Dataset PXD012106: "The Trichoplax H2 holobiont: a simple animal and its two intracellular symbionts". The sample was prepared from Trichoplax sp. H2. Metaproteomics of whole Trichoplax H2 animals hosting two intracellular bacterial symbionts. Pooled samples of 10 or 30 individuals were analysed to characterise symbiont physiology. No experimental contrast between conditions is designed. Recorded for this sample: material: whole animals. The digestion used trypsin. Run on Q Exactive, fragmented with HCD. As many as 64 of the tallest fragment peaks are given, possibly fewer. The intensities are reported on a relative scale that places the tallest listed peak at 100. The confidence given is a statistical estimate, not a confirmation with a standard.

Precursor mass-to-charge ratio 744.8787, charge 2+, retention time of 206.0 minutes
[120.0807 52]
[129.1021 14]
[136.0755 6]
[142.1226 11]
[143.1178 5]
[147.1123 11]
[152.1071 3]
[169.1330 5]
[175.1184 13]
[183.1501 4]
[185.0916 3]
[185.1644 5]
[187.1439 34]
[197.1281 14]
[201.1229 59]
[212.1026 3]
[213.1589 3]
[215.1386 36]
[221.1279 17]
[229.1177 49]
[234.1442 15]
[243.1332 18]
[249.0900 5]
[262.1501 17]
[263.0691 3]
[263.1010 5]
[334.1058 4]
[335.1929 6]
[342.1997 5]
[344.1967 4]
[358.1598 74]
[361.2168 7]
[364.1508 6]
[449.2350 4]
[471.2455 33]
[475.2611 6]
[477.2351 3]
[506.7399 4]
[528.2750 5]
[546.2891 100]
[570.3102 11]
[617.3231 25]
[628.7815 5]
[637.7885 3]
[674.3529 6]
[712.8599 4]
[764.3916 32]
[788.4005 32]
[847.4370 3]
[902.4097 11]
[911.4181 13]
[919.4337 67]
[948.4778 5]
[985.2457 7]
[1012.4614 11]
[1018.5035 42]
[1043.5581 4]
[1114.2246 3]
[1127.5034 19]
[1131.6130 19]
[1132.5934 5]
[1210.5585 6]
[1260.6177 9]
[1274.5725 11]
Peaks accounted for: y1 175.1184, int. LV-CO 185.1644, a2 201.1229, int. LV 213.1589, b2 229.1177, int. IE 243.1332, y2 262.1501, int. ELV 342.1997, y3-NH3 344.1967, b3 358.1598, y3 361.2168, b4 471.2455, y4 475.2611, y5 546.2891, b5 570.3102, y6 674.3529, y7 788.4005, y8-NH3 902.4097, y8 919.4337, y9 1018.5035, b11-NH3 1210.5585, y11 1260.6177
Rank 1: DIELVMNQANVSR [confident]
Precursor error: +1.8 ppm; Share of listed intensity explained: 56%; Precursor neutral mass: 1487.743 Da
Likely co-fragmented peptide: LTFDTM(ox)FAPNTSK (2+), giving y1 147.1123, b2 215.1386, y2 234.1442, y3 335.1929, y4 449.2350, b4 477.2351, y6 617.3231, y7 764.3916, y10 1127.5034, y11 1274.5725